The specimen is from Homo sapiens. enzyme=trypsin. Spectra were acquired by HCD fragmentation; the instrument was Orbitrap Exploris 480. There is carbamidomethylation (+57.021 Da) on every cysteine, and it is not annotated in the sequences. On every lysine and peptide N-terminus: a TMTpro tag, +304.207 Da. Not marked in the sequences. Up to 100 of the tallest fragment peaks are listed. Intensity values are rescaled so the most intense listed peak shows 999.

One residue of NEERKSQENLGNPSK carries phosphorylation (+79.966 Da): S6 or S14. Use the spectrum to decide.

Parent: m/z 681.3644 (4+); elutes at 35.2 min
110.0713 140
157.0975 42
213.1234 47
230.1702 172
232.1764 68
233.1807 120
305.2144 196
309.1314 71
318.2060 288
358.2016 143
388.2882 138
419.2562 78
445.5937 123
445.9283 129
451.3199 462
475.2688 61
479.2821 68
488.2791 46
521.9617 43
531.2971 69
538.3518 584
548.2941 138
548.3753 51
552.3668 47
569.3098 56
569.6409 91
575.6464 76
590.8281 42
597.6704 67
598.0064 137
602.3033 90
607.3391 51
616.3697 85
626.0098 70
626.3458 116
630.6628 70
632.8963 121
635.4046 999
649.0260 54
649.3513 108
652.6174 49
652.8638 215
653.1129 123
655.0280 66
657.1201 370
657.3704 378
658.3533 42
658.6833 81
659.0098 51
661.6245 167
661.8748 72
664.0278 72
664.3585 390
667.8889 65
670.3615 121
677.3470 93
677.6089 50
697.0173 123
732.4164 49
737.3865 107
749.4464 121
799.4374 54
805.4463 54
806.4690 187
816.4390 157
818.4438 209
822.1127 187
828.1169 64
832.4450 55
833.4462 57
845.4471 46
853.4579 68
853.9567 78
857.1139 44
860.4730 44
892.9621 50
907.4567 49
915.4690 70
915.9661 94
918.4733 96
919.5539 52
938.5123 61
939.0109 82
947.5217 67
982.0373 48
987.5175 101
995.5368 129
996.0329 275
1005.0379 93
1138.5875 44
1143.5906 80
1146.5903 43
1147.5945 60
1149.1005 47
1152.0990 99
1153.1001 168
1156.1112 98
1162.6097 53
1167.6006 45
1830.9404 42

The modification is placed on S6, which gives NEERKS(+79.97)QENLGNPSK. ion(s): y3^2 at 318.2060, y2 at 538.3518 and y3 at 635.4046 | fits: S6 | does not fit: S14.

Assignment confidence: near certain, 99%
Identified fragments: cleaved tag 305.2144, y3^2 318.2060, b1 419.2562, y1 451.3199, y2 538.3518, b2 548.2941, y3 635.4046, a3 649.3513, b6-H3PO4^2 667.8889, b3 677.3470, y4-NH3 732.4164, y4 749.4464, a4 805.4463, y5 806.4690, b4 833.4462, b9-H3PO4^2 853.4579, b9-H3PO4^2 isotope 853.9567, y6 919.5539, b11-H3PO4^2 938.5123, b11-H3PO4^2 isotope 939.0109, b12-H3PO4^2 995.5368, b12-H3PO4^2 isotope 996.0329, y14-H2O^2 1143.5906